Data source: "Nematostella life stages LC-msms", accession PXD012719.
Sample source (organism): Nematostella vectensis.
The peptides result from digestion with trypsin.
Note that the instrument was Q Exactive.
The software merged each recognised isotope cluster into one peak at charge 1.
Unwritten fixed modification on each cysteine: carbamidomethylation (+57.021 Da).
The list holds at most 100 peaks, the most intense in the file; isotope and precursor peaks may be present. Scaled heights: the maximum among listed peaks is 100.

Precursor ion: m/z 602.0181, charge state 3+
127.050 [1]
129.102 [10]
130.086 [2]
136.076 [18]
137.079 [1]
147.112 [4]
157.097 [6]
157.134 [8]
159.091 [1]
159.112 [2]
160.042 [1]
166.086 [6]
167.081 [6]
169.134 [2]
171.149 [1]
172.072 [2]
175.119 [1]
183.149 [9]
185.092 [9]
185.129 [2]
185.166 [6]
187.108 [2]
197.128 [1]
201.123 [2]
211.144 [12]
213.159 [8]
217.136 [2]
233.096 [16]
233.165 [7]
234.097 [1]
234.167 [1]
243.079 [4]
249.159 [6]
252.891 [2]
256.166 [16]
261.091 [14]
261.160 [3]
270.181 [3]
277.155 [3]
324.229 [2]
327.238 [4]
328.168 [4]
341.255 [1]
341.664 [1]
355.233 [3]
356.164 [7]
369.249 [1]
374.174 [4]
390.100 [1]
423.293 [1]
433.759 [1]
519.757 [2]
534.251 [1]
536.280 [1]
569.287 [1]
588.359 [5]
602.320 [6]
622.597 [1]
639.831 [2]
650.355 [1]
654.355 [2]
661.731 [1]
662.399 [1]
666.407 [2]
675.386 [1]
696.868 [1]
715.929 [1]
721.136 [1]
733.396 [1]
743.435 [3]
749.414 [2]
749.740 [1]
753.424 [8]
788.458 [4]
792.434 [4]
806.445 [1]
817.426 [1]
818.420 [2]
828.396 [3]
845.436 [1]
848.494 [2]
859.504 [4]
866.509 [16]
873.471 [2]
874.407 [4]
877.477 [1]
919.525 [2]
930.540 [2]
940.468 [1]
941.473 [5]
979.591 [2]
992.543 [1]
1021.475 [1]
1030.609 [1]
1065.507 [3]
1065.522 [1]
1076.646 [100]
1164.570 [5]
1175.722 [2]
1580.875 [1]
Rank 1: EMIVGVVPILVDHLAAK - firm
PTMs: none; Intensity explained: 63%; Protein match: Exportin-2 (NEMVEDRAFT_v1g185581, A7S4K7); Protein positions: 456-472; Protein's organism: Nematostella vectensis
What each peak is:
ion	m/z
y1-H2O	129.10
y1-NH3	130.09
y1	147.11
internal-VG	157.10
internal-LA-CO	157.13
internal-VP-CO	169.13
internal-PI-CO	183.15
internal-LA	185.13
internal-IV-CO	185.17
internal-VP	197.13
y2-NH3	201.12
internal-PI	211.14
internal-IV	213.16
a2	233.10
a2 M+1	234.10
b2-H2O	243.08
internal-VGV	256.17
b2	261.09
internal-IVG	270.18
internal-PIL	324.23
internal-VGVV	355.23
b3-H2O	356.16
internal-IVGV	369.25
b3	374.17
internal-VPIL	423.29
y8++	433.76
y11++	588.36
y6	654.36
y13++	666.41
internal-PILVDH	675.39
y7	753.42
y8-H2O	848.49
y8	866.51
y9	979.59
y10	1076.65
y11	1175.72